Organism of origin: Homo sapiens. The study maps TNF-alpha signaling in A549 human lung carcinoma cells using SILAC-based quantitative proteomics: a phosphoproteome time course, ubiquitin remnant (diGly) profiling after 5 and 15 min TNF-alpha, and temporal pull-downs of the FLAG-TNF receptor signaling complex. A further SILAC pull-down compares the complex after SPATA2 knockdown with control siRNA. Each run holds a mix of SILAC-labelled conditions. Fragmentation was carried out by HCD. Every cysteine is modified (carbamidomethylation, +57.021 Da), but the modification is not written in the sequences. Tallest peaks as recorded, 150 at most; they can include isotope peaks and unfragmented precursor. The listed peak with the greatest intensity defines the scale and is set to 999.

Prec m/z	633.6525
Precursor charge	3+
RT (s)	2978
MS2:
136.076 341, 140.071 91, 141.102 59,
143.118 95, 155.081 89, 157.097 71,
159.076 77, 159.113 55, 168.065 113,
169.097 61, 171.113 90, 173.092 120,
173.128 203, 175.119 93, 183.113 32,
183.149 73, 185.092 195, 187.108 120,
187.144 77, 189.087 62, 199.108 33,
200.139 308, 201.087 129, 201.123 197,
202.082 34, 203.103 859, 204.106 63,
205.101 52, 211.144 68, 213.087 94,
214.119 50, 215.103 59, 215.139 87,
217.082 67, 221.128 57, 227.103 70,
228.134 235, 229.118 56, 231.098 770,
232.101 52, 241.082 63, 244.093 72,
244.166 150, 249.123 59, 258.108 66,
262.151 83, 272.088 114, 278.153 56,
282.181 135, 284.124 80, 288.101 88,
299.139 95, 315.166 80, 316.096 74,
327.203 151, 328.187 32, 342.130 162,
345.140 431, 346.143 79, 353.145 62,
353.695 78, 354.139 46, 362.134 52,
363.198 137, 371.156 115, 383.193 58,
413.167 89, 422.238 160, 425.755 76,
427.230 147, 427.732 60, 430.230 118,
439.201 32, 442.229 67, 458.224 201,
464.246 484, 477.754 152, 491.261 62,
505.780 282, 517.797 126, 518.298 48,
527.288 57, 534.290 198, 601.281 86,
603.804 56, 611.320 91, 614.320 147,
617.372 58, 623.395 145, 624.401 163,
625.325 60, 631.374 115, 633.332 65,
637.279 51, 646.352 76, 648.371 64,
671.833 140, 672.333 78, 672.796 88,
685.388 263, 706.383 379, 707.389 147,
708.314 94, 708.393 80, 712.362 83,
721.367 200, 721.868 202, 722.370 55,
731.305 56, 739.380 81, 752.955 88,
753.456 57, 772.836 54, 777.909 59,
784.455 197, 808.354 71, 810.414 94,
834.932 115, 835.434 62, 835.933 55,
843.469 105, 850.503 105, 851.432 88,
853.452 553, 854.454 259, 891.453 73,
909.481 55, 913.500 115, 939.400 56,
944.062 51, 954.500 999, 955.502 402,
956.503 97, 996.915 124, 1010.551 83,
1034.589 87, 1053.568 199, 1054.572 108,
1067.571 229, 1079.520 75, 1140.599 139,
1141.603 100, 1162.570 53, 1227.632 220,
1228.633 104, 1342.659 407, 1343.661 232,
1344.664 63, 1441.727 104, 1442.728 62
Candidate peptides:
#1 TENLVDSSVTFKTTSRN, 99%
Mods: none | Elemental formula: C79H131N23O31 | Protein match: Vesicle-associated membrane protein 7 (VAMP7, P51809) | Location: 161-177 | Precursor neutral mass: 1897.936 Da
Fragment assignments: 706.383 y6, 353.695 y6++, 853.452 y7, 427.230 y7++, 954.500 y8, 477.754 y8++, 1053.568 y9, 527.288 y9++, 1140.599 y10, 1227.632 y11, 614.320 y11++, 1342.659 y12, 671.833 y12++, 1441.727 y13, 721.367 y13++, 777.909 y14++, 834.932 y15++, 231.098 b2, 345.140 b3, 458.224 b4, 712.362 y13-H2O++, 213.087 b2-H2O, 203.103 a2, 430.230 a4, 159.113 int. SV-CO, 169.097 int. SV-H2O, 173.128 int. VT-CO, 183.113 int. VT-H2O, 187.108 int. SV, 189.087 int. TS, 200.139 int. NL-CO, 201.123 int. VT, 215.103 int. VD, 221.128 int. TF-CO, 228.134 int. NL, 244.093 int. EN, 249.123 int. TF, 327.203 int. NLV, 328.187 int. LVD, 442.229 int. NLVD, 204.106 a2 isotope, 232.101 b2 isotope, 346.143 b3 isotope, 427.732 y7++ isotope, 672.333 y12++ isotope, 707.389 y6 isotope, 708.393 y6 2nd isotope, 721.868 y13++ isotope, 722.370 y13++ 2nd isotope, 835.434 y15++ isotope, 835.933 y15++ 2nd isotope, 854.454 y7 isotope, 955.502 y8 isotope, 956.503 y8 2nd isotope, 1054.572 y9 isotope, 1141.603 y10 isotope, 1228.633 y11 isotope, 1343.661 y12 isotope, 1344.664 y12 2nd isotope, 1442.728 y13 isotope